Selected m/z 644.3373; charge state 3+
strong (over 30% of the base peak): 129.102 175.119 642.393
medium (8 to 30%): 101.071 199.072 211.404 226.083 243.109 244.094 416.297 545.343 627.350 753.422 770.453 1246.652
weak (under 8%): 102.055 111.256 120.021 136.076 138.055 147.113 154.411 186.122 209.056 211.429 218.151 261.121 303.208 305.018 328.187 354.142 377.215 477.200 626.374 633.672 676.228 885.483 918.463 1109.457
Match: ENQGKKPYTDQPEIKR (prob. 99%)
Chemical formula: C83H135N25O28
Theoretical neutral mass: 1929.9908 Da
Protein: Uncharacterized zinc protease YmfH (ymfH, O31766)
Taxon: Bacillus subtilis
Neutral mass: 1929.990 Da
Residues whose order the peaks leave open: E1-N2, Q3-K6, P7-T9, I14-K15
Assigned peaks: 101.07 is Q immonium; 102.06 is a1; 136.08 is Y immonium; 175.12 is y1; 226.08 is b2-H2O; 243.11 is internal-NQ; 244.09 is b2; 354.14 is b3-H2O; 377.22 is y6-NH3^2; 416.30 is y3; 477.20 is internal-PYTD; 545.34 is y4; 642.39 is y5; 753.42 is y6-NH3; 770.45 is y6; 885.48 is y7; 1246.65 is y10

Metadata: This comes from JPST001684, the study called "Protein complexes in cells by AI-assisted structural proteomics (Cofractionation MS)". Derived from Bacillus subtilis subsp. subtilis str. 168. Conditions of this sample: strain: 168. Enzymatic digestion was performed using trypsin. The instrument in this experiment was Q Exactive.